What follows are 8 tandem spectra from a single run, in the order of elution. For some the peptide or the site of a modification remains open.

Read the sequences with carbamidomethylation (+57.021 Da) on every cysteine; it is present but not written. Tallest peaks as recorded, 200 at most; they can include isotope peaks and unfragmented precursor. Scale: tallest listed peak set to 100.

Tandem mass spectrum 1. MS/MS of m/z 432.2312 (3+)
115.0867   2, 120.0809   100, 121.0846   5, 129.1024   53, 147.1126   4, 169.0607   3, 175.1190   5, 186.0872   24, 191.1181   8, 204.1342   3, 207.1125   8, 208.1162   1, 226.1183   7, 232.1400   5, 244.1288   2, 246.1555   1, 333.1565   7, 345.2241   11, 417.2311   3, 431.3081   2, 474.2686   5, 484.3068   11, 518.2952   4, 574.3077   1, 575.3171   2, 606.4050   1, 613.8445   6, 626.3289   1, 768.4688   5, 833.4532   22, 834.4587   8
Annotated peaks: imm F at 120.0809 | imm F 13C at 121.0846 | y1-H2O at 129.1024 | y1 at 147.1126 | a2 at 191.1181 | y2 at 204.1342 | int. DK at 244.1288 | y8++ at 417.2311 | y5 at 518.2952 | y11++ at 574.3077 | y8 at 833.4532 | y8 13C at 834.4587
Peptide: FADKPAFSNLGK
Chance of being right: 0.90
Not ruled out: -
Precursor mass error: +0.0 ppm | Intensity explained: 66%

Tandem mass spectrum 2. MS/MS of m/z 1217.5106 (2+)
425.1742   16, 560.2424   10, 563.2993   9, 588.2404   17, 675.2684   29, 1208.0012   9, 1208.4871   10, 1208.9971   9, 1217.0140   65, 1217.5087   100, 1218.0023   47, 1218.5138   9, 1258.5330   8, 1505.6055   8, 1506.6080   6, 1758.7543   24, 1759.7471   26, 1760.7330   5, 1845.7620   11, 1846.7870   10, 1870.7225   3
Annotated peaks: b4 at 425.1742 | a5 at 560.2424 | y5 at 563.2993 | b5 at 588.2404 | b6 at 675.2684 | precursor-H2O++ at 1208.0012 | precursor-NH3++ at 1208.4871 | precursor-NH3++ 13C at 1208.9971 | precursor++ at 1217.0140 | precursor++ 13C at 1217.5087 | precursor++ 13C2 at 1218.0023 | precursor++ 13C3 at 1218.5138 | y10 at 1258.5330 | y12 at 1505.6055 | y12 13C at 1506.6080 | y15 at 1758.7543 | y15 13C at 1759.7471 | y16 at 1845.7620 | b16 at 1870.7225
Peptide: ASEHYSPGVSCPHCWDSLSEK isolated at M+1
Chance of being right: 0.90
Not ruled out: -
Intensity explained: 96% | Protein match: tRNA uridine(34) hydroxylase (trhO, Q88M17) | Organism: Pseudomonas putida

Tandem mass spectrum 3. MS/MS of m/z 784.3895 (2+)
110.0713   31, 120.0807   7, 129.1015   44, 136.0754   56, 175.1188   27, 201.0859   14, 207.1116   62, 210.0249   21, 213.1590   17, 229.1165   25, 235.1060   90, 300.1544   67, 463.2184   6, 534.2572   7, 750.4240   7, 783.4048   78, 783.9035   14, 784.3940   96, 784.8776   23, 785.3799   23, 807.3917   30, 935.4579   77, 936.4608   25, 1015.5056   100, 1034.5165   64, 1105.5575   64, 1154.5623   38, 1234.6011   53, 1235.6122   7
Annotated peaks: imm F at 120.0807 | imm Y at 136.0754 | y1 at 175.1188 | int. Q(deam)A at 201.0859 | a2 at 207.1116 | int. VQ(deam) at 229.1165 | b2 at 235.1060 | int. VQ(deam)A at 300.1544 | b4 at 463.2184 | b5 at 534.2572 | y6 at 807.3917 | y7 at 935.4579 | y7 13C at 936.4608 | y8 at 1034.5165 | y9 at 1105.5575 | y10 at 1234.6011 | y10 13C at 1235.6122
Peptide: AYVQ(deam)AVQENEIFR
Chance of being right: 0.99
Not ruled out: -
Precursor mass error: -2.2 ppm | Intensity explained: 58% | Protein match: Outer membrane lipoprotein (slyB, Q88NS3) | Organism: Pseudomonas putida

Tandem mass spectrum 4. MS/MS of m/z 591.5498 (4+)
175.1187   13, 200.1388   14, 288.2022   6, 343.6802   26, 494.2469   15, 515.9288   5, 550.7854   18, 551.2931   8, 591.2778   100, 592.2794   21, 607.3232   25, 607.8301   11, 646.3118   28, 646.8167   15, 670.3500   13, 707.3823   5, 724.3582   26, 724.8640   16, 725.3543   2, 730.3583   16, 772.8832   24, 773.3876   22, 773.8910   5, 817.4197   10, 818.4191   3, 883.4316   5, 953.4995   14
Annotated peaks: y1 at 175.1187 | y2 at 288.2022 | y11++ at 646.3118 | y11++ 13C at 646.8167 | b6 at 670.3500 | y13++ at 724.3582 | y13++ 13C at 724.8640 | y14++ at 772.8832 | y14++ 13C at 773.3876 | y14++ 13C2 at 773.8910 | b7 at 817.4197 | b7 13C at 818.4191
Peptide: EADRVVFPGVGAIRDCMAEIR isolated at M+2
Chance of being right: 0.90
Not ruled out: -
Intensity explained: 39% | Protein match: Imidazole glycerol phosphate synthase subunit HisH (hisH, Q88R44) | Organism: Pseudomonas putida

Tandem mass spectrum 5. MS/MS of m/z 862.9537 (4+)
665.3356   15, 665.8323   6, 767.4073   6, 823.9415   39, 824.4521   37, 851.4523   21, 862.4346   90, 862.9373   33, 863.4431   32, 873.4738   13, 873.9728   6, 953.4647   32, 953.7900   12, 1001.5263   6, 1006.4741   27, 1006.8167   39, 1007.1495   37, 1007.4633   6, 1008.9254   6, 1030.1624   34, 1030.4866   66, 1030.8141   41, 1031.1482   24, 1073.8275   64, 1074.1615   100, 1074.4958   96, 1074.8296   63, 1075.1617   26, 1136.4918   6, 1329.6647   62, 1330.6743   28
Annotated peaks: y11++ at 665.3356 | y11++ 13C at 665.8323 | b16++ at 767.4073 | b17++ at 823.9415 | b18++ at 873.4738 | b18++ 13C at 873.9728 | b21-NH3++ at 1001.5263 | y11 at 1329.6647 | y11 13C at 1330.6743
Peptide: TAVIKDGELHVQAGGGIVADSVPALEWEETINK isolated at M+2
Chance of being right: 0.60
Not ruled out: -

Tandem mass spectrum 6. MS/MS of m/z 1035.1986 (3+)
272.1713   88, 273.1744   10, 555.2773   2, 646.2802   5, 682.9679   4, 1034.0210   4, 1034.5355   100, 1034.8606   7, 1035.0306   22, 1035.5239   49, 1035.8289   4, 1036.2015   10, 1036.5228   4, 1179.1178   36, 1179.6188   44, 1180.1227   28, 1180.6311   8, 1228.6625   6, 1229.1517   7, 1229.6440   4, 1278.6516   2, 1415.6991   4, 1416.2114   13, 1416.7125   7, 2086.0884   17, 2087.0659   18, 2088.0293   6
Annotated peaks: y2 at 272.1713 | y2 13C at 273.1744 | b6 at 646.2802 | precursor+++ at 1034.5355 | y22++ at 1179.1178 | y22++ 13C at 1179.6188 | y22++ 13C2 at 1180.1227 | y22++ 13C3 at 1180.6311 | y23++ at 1228.6625 | b27++ at 1415.6991 | b27++ 13C at 1416.2114 | b27++ 13C2 at 1416.7125
Peptide: DAVTCVVPSPFVHGDAGLLRVPDLQADPR isolated at M+2
Chance of being right: 0.60
Not ruled out: -

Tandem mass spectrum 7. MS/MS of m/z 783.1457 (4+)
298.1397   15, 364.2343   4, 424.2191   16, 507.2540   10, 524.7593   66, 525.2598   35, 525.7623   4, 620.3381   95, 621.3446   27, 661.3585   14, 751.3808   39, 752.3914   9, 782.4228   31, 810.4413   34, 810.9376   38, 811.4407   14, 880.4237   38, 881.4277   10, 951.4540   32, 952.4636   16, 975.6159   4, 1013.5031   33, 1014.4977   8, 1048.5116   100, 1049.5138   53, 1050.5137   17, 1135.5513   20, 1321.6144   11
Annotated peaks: int. PAE at 298.1397 | b3 at 364.2343 | y4 at 424.2191 | y10++ at 524.7593 | y10++ 13C at 525.2598 | y10++ 13C2 at 525.7623 | y6 at 620.3381 | y6 13C at 621.3446 | b11++ at 661.3585 | y7 at 751.3808 | b14++ at 810.4413 | b14++ 13C at 810.9376 | b14++ 13C2 at 811.4407 | y8 at 880.4237 | y8 13C at 881.4277 | y9 at 951.4540 | y9 13C at 952.4636 | y10 at 1048.5116 | y10 13C at 1049.5138 | y10 13C2 at 1050.5137 | y11 at 1135.5513 | y13 at 1321.6144
Peptide: IIHKLEAGICWINAWGESPAEMPVGGYK isolated at M+3
Chance of being right: 0.90
Not ruled out: -
Intensity explained: 88% | Protein match: Betaine aldehyde dehydrogenase (betB, Q88CW7) | Organism: Pseudomonas putida

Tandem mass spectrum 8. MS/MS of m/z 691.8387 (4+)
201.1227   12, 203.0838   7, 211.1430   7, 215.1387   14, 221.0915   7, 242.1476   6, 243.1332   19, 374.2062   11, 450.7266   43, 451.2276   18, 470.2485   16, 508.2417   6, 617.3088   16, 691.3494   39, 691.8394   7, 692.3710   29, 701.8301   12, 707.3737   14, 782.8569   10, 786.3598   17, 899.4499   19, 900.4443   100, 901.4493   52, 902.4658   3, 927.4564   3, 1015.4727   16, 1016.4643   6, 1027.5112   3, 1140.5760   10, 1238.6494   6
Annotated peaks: b2 at 201.1227 | int. PL at 211.1430 | int. YG at 221.0915 | int. PLY at 374.2062 | y7++ at 450.7266 | y7++ 13C at 451.2276 | y4 at 470.2485 | y8++ at 508.2417 | y5 at 617.3088 | int. PLYLYG at 707.3737 | y13++ at 782.8569 | y6-NH3 at 786.3598 | y7 at 900.4443 | y7 13C at 901.4493 | y8 at 1015.4727
Peptide: TVPLYLYGYGAYGESLDPWFSHAR isolated at M+2
Chance of being right: 0.90
Not ruled out: -
Intensity explained: 65% | Protein match: Peptidase (PP_4583, Q88E83) | Organism: Pseudomonas putida

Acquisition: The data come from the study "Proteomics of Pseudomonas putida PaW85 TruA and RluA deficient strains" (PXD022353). Sample from Pseudomonas putida KT2440. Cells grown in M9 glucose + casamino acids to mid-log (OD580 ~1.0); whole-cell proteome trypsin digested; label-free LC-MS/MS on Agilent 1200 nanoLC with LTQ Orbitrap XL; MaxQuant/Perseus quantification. Conditions of this sample: strain: PaW85 (KT2440 isogenic); material: whole cells; genotype: wild type; medium: M9 glucose + casamino acids; time: mid-log phase. The protease here was trypsin. For these measurements the instrument was LTQ Orbitrap XL.